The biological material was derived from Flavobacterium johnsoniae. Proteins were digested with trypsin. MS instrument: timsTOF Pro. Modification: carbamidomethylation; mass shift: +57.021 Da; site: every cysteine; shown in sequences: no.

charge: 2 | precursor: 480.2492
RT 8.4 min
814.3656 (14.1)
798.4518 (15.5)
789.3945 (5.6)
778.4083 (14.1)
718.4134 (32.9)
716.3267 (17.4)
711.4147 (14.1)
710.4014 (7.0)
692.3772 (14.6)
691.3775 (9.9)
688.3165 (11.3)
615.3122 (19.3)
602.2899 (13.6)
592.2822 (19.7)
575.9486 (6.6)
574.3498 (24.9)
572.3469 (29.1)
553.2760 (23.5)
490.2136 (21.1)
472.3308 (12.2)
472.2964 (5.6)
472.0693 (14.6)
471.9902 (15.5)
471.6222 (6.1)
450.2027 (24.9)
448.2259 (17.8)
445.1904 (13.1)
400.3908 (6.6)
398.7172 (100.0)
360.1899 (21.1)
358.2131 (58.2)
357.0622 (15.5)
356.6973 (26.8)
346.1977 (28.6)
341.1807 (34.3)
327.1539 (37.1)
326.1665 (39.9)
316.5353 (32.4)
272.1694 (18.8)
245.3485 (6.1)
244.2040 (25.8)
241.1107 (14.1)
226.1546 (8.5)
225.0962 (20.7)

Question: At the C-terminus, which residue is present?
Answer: K = lysine.

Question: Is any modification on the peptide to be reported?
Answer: None to report.

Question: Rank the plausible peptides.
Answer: YSHTINPK
Chance of being right: 90%

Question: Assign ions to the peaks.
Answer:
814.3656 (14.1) [unassigned]
798.4518 (15.5) [unassigned]
789.3945 (5.6) [unassigned]
778.4083 (14.1) [y7-18]
718.4134 (32.9) [unassigned]
716.3267 (17.4) [b6]
711.4147 (14.1) [unassigned]
710.4014 (7.0) [unassigned]
692.3772 (14.6) [y6-17]
691.3775 (9.9) [y6-18]
688.3165 (11.3) [unassigned]
615.3122 (19.3) [unassigned]
602.2899 (13.6) [b5]
592.2822 (19.7) [unassigned]
575.9486 (6.6) [unassigned]
574.3498 (24.9) [unassigned]
572.3469 (29.1) [y5]
553.2760 (23.5) [unassigned]
490.2136 (21.1) [unassigned]
472.3308 (12.2) [unassigned]
472.2964 (5.6) [unassigned]
472.0693 (14.6) [unassigned]
471.9902 (15.5) [unassigned]
471.6222 (6.1) [unassigned]
450.2027 (24.9) [unassigned]
448.2259 (17.8) [unassigned]
445.1904 (13.1) [unassigned]
400.3908 (6.6) [unassigned]
398.7172 (100.0) [y7^2]
360.1899 (21.1) [unassigned]
358.2131 (58.2) [y3]
357.0622 (15.5) [unassigned]
356.6973 (26.8) [unassigned]
346.1977 (28.6) [y6-18^2]
341.1807 (34.3) [y3-17]
327.1539 (37.1) [unassigned]
326.1665 (39.9) [unassigned]
316.5353 (32.4) [unassigned]
272.1694 (18.8) [unassigned]
245.3485 (6.1) [unassigned]
244.2040 (25.8) [unassigned]
241.1107 (14.1) [unassigned]
226.1546 (8.5) [y2-18]
225.0962 (20.7) [unassigned]

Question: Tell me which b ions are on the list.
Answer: b5 and b6.

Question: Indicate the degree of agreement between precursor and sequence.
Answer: The error is -3.5 ppm, given a calculated m/z of 480.2509.